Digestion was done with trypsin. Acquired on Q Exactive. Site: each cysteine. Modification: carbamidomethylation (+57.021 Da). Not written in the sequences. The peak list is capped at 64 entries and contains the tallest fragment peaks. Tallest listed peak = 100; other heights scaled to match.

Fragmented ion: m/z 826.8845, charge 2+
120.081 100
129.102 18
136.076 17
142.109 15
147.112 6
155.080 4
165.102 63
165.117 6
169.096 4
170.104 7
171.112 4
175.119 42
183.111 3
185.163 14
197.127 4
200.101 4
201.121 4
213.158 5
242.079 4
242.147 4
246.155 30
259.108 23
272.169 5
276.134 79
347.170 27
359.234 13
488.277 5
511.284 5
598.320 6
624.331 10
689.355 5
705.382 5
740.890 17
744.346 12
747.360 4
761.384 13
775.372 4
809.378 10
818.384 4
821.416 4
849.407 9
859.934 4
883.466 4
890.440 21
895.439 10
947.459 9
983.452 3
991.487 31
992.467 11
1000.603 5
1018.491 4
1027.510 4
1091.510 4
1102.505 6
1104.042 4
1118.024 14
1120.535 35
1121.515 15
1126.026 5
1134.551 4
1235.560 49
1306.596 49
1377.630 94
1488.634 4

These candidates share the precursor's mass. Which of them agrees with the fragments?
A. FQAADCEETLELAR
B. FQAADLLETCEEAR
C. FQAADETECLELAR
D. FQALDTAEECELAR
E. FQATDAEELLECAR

C, namely FQAADETECLELAR. Per candidate, the matched b and y ions number 10 for A, 8 for B, 13 for C, 9 for D and 8 for E.

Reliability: 0.99
Fragment assignments: y1 at 175.12; y2 at 246.16; y3 at 359.23; y4 at 488.28; y6 at 761.38; y7 at 890.44; y8 at 991.49; y9 at 1120.54; y10 at 1235.56; y11 at 1306.60; y12 at 1377.63; b2 at 276.13; b3 at 347.17; y9-H2O at 1102.51; y13-H2O 2+ at 744.35; b2-NH3 at 259.11; QA internal at 200.10; immonium F at 120.08